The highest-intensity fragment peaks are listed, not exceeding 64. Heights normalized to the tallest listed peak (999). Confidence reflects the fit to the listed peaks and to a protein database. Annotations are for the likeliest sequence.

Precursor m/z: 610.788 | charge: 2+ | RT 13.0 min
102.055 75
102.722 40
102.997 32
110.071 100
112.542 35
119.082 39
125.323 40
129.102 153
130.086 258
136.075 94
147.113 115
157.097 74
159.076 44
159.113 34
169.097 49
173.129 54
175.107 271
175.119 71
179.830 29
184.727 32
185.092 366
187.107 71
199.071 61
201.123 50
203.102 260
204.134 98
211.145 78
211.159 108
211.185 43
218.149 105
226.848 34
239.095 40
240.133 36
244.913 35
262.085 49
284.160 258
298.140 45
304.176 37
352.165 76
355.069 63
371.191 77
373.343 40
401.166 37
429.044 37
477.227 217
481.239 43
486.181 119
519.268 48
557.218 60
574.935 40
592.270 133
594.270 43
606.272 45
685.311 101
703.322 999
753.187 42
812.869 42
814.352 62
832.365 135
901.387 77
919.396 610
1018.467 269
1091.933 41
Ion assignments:
imm. E 102.055
y1-H2O 129.102
y1-NH3 130.086
y1 147.113
int VS-CO 159.113
int VS-H2O 169.097
a2 175.107
b2-H2O 185.092
int VS 187.107
y2-NH3 201.123
b2 203.102
y2 218.149
b3-H2O 284.160
y7++ 352.165
b4-H2O 371.191
y5 477.227
int PEGSD 486.181
int PEGSDA 557.218
y6 606.272
y7-H2O 685.311
y7 703.322
y8-H2O 814.352
y8 832.365
y9-H2O 901.387
y9 919.396
y10 1018.467
Shortlist: {"TTVSEPEGSDAK": "99%"}
Molecular formula: C49H81N13O23
Protein match: thiopurine S-methyltransferase (LOC116308911, A0A6P8J5A9)
Observed mass: 1219.561 Da

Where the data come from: Sampled organism(s): Actinia fragacea. Sample details: material: nematocysts; extract: SDT buffer protein extract, trypsin digest. The enzyme used for digestion was trypsin. The experiment used Q Exactive HF as its mass spectrometer.